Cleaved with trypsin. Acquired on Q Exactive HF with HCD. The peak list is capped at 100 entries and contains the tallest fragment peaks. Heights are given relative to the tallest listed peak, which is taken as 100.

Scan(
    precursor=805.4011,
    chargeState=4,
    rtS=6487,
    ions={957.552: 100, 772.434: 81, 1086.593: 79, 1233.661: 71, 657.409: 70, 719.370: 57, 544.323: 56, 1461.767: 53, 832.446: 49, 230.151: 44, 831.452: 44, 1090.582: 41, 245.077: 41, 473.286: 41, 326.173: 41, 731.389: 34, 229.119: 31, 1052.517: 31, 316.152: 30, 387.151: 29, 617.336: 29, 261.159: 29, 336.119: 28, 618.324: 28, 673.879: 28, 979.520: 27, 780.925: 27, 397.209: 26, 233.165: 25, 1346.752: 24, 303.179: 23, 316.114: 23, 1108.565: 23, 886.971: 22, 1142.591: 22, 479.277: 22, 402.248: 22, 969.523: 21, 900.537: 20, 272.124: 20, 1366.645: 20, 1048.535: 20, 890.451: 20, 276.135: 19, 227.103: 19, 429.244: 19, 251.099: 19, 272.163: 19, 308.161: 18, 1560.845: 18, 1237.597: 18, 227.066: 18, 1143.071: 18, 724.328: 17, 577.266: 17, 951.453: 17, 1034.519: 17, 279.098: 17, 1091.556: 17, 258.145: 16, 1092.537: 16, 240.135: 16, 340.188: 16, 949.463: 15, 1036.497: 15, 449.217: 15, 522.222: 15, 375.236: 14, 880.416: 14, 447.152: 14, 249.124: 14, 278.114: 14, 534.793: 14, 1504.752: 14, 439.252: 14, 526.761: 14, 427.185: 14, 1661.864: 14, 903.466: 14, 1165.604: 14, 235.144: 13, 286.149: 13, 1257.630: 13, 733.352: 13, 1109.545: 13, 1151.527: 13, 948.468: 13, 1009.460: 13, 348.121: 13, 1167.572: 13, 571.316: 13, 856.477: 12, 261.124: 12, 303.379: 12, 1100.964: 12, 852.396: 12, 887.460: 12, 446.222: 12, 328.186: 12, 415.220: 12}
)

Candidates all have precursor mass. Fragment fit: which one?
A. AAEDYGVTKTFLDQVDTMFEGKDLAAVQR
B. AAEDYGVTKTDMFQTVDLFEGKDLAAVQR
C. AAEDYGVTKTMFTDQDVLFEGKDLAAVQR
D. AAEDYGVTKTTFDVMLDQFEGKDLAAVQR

Answer: B
b and y ions matched to peaks: 16 for A, 26 for B, 20 for C and 16 for D.

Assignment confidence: 99%
Annotation:
227.066	int(ED-H2O)
229.119	int(DL)
230.151	int(TK)
233.165	int(LF-CO)
240.135	int(GVT-H2O)
245.077	int(ED)
258.145	int(GVT)
261.159	int(LF)
272.124	b3+
276.135	int(FQ)
279.098	int(DY)
286.149	y2-NH3+
303.179	y2+
316.114	int(AED)
316.152	int(TVD)
328.186	int(VDL)
336.119	int(DYG)
348.121	int(TDM)
387.151	b4+
402.248	y3+
473.286	y4+
479.277	y9++
534.793	y10-H2O++
544.323	y5+
617.336	y11++
657.409	y6+
673.879	y12++
731.389	y13++
772.434	y7+
780.925	y14++
831.452	y15++
886.971	y16-NH3++
890.451	y24+++
900.537	y8+
957.552	y9+
1034.519	y18++
1036.497	b10+
1086.593	y10+
1151.527	b11+
1233.661	y11+
1346.752	y12+
1461.767	y13+
1560.845	y14+
1661.864	y15+
Apparently also in the isolation window: ETLAVNYEKEEEFLTNELSR (3+, m/z 805.41): y3+ 375.236, b4+ 415.220, y5+ 618.324, y6+ 719.370, y8+ 979.520, b9+ 1048.535, y9+ 1108.565, y11+ 1366.645